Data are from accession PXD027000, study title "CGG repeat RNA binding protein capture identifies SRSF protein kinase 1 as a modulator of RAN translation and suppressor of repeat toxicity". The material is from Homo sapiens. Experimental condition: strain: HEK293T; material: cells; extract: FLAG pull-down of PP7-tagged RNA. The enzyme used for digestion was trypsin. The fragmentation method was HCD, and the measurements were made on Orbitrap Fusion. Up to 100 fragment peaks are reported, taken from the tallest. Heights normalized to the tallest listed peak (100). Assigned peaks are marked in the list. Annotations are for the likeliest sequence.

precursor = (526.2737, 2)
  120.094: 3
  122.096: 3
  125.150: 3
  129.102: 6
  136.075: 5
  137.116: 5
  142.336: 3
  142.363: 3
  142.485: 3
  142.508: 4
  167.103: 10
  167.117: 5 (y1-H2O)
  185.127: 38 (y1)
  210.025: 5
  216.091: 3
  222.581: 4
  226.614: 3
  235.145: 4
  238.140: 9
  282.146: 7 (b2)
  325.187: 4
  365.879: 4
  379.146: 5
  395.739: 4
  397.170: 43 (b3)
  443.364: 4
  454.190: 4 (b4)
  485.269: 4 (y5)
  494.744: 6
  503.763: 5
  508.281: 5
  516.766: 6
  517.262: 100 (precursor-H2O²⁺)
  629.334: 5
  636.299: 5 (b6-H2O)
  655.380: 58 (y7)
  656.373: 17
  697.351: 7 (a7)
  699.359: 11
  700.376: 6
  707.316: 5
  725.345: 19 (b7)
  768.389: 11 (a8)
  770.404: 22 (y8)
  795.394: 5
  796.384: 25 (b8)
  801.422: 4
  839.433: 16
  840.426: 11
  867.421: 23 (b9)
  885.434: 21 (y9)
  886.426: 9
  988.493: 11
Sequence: R[Label:13C(6)15N(4)]DDGLSAAAR[Label:13C(6)15N(4)] (confident)
Modifications: a heavy SILAC label on R1 and a heavy SILAC label on R10
Precursor error: +0.7 ppm
Backbone bonds with an ion: 8 of 9
Protein match: Small EDRK-rich factor 2 (SERF2, P84101)
Order not fixed by the main ion series: S6-A7